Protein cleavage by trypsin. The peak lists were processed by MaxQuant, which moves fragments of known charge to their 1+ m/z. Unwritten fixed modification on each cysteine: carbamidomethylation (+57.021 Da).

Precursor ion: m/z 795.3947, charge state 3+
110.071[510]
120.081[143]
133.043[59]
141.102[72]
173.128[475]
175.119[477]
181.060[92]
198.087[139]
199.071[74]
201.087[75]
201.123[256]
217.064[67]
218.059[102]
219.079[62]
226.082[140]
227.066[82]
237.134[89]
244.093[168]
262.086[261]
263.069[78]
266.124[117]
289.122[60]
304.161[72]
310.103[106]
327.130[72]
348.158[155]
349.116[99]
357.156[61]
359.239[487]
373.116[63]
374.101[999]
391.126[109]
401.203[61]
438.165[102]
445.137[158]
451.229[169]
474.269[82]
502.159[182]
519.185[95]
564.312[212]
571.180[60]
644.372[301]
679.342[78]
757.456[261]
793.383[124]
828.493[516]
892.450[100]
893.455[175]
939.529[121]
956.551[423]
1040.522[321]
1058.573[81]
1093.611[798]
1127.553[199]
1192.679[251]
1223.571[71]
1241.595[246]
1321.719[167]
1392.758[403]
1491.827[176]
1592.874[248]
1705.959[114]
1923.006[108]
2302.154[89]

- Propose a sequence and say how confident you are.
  {"QDM[Oxidation]AGCLTVAEVHQALGLDALR": "99%"}

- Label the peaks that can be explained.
  175.12 -> y_1 +R | 359.24 -> y_3 +AL | 474.27 -> y_4 +D | 644.37 -> y_6 +GL | 757.46 -> y_7 +L | 828.49 -> y_8 +A | 956.55 -> y_9 +Q | 1093.61 -> y_10 +H | 1192.68 -> y_11 +V | 1321.72 -> y_12 +E | 1392.76 -> y_13 +A | 1491.83 -> y_14 +V | 1592.87 -> y_15 +T | 1705.96 -> y_16 +L | 1923.01 -> y_18 +GC | 244.09 -> b_2 +QD | 391.13 -> b_3 +M[Oxidation] | 519.19 -> b_5 +AG | 939.53 -> y_9-NH3 | 226.08 -> b_2-H2O | 227.07 -> b_2-NH3 | 327.13 -> b_3-CH4SO | 373.12 -> b_3-H2O | 374.10 -> b_3-NH3 | 445.14 -> b_4-NH3 | 502.16 -> b_5-NH3 | 173.13 -> int TV-CO | 201.09 -> int AE | 201.12 -> int TV | 218.06 -> int GC | 219.08 -> int M[Oxidation]A | 237.13 -> int VH | 263.07 -> int DM[Oxidation] | 266.12 -> int HQ | 401.20 -> int TVAE | 110.07 -> H immonium | 133.04 -> C(cam) immonium

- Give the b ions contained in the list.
  b2, b3 and b5.

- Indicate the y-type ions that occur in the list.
  y1, y3, y4, y6, y7, y8, y9, y10, y11, y12, y13, y14, y15, y16 and y18.

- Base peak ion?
  mz=374.101; ion=b_3-NH3; description=the first 3 residues (QDM), charge 1+ after loss of ammonia

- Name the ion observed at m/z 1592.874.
  m/z 1592.874, ion y_15, the last 15 residues (TVAEVHQALGLDALR), charge 1+.